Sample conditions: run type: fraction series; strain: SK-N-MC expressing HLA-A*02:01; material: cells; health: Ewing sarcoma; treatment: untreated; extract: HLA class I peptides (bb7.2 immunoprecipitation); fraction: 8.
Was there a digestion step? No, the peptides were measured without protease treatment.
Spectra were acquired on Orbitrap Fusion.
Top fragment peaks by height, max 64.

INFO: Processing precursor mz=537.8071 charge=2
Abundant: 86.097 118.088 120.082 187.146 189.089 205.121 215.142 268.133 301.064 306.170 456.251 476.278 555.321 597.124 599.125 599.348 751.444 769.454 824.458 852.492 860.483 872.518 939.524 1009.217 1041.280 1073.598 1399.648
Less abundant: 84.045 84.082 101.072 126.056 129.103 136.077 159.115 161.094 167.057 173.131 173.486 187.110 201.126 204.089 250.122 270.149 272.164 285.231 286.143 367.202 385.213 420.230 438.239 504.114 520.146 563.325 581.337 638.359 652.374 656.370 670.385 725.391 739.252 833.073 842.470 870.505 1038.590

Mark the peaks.
118.088: y1, 205.121: y2, 306.170: y3, 476.278: y5, 860.483: y9, 215.142: b2, 599.348: b6, 670.385: b7, 769.454: b8, 870.505: b9, 187.110: y2-H2O, 842.470: y9-H2O, 581.337: b6-H2O, 652.374: b7-H2O, 751.444: b8-H2O, 852.492: b9-H2O, 939.524: b10-H2O, 187.146: a2, 161.094: int ST-CO, 173.131: int TV-CO, 189.089: int ST, 201.126: int TV, 268.133: int PST-H2O, 272.164: int TVA, 286.143: int PST, 385.213: int PSTV, 456.251: int PSTVA, 555.321: int PSTVAV, 86.097: L/I immonium

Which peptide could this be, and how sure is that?
TLPSTVAVTSV [secure, 99%]

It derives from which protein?
Nuclear pore complex protein Nup214 (NUP214, P35658), residues 188 to 198.

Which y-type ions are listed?
y1, y2, y3, y5 and y9.

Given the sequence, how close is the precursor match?
theoretical_mz=537.8057; error=+2.6 ppm.

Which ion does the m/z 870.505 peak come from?
m/z 870.505 is labelled b9, which refers to the first 9 residues (TLPSTVAVT), charge 1+.